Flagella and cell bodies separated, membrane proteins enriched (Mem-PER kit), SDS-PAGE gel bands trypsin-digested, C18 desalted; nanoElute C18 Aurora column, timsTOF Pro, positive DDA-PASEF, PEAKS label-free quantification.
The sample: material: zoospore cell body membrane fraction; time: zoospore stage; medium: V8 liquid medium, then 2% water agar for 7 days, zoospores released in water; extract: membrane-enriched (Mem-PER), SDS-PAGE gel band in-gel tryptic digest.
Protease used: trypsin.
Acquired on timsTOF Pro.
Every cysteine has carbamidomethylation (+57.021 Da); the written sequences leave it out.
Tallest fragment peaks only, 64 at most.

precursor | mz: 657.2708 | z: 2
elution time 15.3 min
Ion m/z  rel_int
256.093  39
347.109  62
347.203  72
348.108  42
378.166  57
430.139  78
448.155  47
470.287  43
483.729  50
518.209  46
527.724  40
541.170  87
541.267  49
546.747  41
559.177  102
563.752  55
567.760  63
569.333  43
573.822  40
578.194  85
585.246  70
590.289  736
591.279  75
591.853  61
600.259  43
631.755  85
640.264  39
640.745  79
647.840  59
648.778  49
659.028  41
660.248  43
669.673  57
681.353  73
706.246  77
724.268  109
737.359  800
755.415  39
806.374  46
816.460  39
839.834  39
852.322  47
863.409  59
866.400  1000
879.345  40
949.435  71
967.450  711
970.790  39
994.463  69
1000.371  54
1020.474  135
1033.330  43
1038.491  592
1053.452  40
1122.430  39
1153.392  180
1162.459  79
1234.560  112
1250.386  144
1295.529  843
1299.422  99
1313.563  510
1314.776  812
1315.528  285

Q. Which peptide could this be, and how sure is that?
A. DCATEFGADATR (secure)

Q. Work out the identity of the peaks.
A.
347.203,y3
378.166,int. TEF
430.139,b4-H2O
448.155,b4
559.177,b5-H2O
590.289,y6
706.246,b6-H2O
724.268,b6
737.359,y7
852.322,b8
866.400,y8
949.435,y9-H2O
967.450,y9
1020.474,y10-H2O
1038.491,y10

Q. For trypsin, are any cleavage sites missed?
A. Missed sites: 0.

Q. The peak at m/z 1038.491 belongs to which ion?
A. Peak at m/z 1038.491, assigned y10: the last 10 residues (ATEFGADATR), charge 1+.

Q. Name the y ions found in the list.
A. y3, y6, y7, y8, y9 and y10.